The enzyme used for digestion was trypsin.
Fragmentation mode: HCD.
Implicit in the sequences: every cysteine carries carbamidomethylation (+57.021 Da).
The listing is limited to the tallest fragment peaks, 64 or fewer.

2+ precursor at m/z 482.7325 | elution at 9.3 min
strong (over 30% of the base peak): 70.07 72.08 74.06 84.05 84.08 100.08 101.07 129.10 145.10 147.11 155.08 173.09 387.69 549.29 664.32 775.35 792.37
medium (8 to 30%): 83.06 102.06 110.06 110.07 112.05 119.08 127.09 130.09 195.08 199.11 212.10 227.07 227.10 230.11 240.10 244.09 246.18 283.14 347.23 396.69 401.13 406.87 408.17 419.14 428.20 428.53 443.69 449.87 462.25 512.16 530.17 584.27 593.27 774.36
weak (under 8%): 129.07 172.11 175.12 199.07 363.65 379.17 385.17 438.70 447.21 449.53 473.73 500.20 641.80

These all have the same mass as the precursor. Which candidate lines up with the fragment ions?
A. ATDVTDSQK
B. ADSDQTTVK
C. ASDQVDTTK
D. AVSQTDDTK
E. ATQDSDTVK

E = ATQDSDTVK. Counting the matched b and y ions gives 5 for A, 4 for B, 2 for C, 2 for D and 10 for E.

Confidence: near certain, 99%
Annotation: 147.11 -> y1 +K | 246.18 -> y2 +V | 347.23 -> y3 +T | 462.25 -> y4 +D | 549.29 -> y5 +S | 664.32 -> y6 +D | 792.37 -> y7 +Q | 396.69 -> y7^2+ | 447.21 -> y8^2+ +T | 173.09 -> b2 +AT | 129.10 -> y1-18 | 130.09 -> y1-17 | 774.36 -> y7-18 | 775.35 -> y7-17 | 387.69 -> y7-18^2+ | 438.70 -> y8-17^2+ | 155.08 -> b2-18 | 283.14 -> b3-18 | 145.10 -> a2 | 473.73 -> parent-18^2+ | 212.10 -> internal TQ-18 | 230.11 -> internal TQ | 244.09 -> internal QD | 419.14 -> internal DSDT | 72.08 -> V immonium | 74.06 -> T immonium | 84.05 -> Q-17 immonium | 84.08 -> K-17 immonium | 101.07 -> Q immonium